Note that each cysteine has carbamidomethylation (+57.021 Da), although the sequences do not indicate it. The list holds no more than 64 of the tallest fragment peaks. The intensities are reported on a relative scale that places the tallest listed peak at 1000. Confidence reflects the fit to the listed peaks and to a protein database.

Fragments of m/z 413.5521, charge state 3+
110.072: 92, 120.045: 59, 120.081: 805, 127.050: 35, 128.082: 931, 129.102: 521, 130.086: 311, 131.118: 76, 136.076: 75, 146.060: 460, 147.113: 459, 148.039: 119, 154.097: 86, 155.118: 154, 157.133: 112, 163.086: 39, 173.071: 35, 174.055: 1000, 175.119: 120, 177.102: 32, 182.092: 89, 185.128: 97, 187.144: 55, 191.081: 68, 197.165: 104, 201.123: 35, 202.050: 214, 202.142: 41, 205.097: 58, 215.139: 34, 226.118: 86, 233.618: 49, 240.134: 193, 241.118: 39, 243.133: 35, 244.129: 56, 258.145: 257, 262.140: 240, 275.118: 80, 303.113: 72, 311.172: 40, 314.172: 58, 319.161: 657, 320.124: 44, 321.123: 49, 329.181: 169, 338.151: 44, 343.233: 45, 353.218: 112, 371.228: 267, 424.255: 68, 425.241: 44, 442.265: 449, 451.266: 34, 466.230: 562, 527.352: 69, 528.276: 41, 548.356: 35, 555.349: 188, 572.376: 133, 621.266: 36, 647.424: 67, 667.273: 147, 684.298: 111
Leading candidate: KEIALW(+31.99)FGDK, probability 0.90
Chemical formula: C58H87N13O17
Precursor mass error: +0.1 ppm
Bonds covered: 8 of 9
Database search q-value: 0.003
Neutral mass: 1237.634 Da
Stretches of unproven order: K1-E2
Ions assigned:
147.113 → y1
262.140 → y2
319.161 → y3
466.230 → y4
233.618 → y4²⁺
684.298 → y5
258.145 → b2
371.228 → b3
442.265 → b4
555.349 → b5
129.102 → y1-H2O
130.086 → y1-NH3
244.129 → y2-H2O
667.273 → y5-NH3
240.134 → b2-H2O
241.118 → b2-NH3
353.218 → b3-H2O
424.255 → b4-H2O
425.241 → b4-NH3
343.233 → a3
527.352 → a5
157.133 → int(IA-CO)
177.102 → int(FG-CO)
185.128 → int(IA)
205.097 → int(FG)
215.139 → int(EI-CO)
243.133 → int(EI)
314.172 → int(EIA)
320.124 → int(FGD)
120.081 → immonium F

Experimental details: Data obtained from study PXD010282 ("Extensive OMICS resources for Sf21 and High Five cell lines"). Species in the dataset: Spodoptera frugiperda and Trichoplusia ni. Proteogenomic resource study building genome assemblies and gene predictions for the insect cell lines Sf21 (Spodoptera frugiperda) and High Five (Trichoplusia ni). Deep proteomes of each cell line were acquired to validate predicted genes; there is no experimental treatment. Sample details: strain: Sf21; material: cells; extract: tryptic peptides, high pH reversed-phase prefractionated; method: MaxQuant Andromeda peak list, HCD FTMS. Cleavage enzyme: trypsin. Processing: isotope clusters collapsed and converted to charge 1; other peaks left as measured.